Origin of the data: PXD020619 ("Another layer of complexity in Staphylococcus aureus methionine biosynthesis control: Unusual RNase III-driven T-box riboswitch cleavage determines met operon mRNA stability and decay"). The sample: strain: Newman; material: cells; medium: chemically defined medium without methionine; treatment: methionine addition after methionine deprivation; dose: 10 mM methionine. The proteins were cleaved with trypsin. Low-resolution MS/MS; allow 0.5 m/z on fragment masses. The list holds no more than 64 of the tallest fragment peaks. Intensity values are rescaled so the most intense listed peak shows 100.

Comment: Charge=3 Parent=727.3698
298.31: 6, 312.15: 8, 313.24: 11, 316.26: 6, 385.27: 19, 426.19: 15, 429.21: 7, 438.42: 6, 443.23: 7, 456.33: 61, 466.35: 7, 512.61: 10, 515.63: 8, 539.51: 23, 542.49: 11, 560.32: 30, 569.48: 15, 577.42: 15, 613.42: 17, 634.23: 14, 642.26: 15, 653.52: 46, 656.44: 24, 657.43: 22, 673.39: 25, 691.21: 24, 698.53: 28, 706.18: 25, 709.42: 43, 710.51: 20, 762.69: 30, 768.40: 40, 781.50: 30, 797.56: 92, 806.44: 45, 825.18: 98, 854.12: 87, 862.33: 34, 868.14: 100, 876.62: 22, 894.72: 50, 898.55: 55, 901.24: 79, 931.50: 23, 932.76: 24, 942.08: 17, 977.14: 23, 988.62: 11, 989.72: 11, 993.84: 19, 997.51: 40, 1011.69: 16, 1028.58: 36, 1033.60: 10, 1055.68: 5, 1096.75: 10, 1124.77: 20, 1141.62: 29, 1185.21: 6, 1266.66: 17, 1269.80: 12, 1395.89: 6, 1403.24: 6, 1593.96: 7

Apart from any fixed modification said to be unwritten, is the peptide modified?
Yes, it bears a heavy SILAC label on R19.

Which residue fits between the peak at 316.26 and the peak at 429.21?
For a gap of 112.95, the match is leucine or isoleucine (L/I), with residue mass 113.08.

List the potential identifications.
SVEIESIEHELEESIASLR[Label:13C(6)15N(4)] (99%)

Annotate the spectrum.
y2 (298.31), b3 (316.26), y3 (385.27), b4 (429.21), y4-H2O (438.42), y4 (456.33), b9²⁺ or y13³⁺ (512.61), y5 (569.48), b10²⁺ (577.42), b11²⁺ (634.23), y6 (656.44), b12²⁺ or y18³⁺ (698.53), b13²⁺ (762.69), y13²⁺ (768.40), b14-H2O²⁺ (797.56), b14²⁺ (806.44), b15-H2O²⁺ (854.12), y15²⁺ (876.62), b16²⁺ (898.55), b17²⁺ (942.08), y17-H2O²⁺ (988.62), y17²⁺ (997.51), b11 (1266.66), b12 (1395.89)

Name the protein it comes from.
Peroxide-responsive repressor PerR (perR, Q9RQL3), residues 2 to 20.

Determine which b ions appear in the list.
b3, b4, b10, b11, b12, b13, b14, b16 and b17.

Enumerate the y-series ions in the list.
y2, y3, y4, y5, y6, y13, y15 and y17.

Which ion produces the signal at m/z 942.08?
m/z: 942.08 | Ion: b17²⁺ | Description: the first 17 residues (SVEIESIEHELEESIAS), charge 2+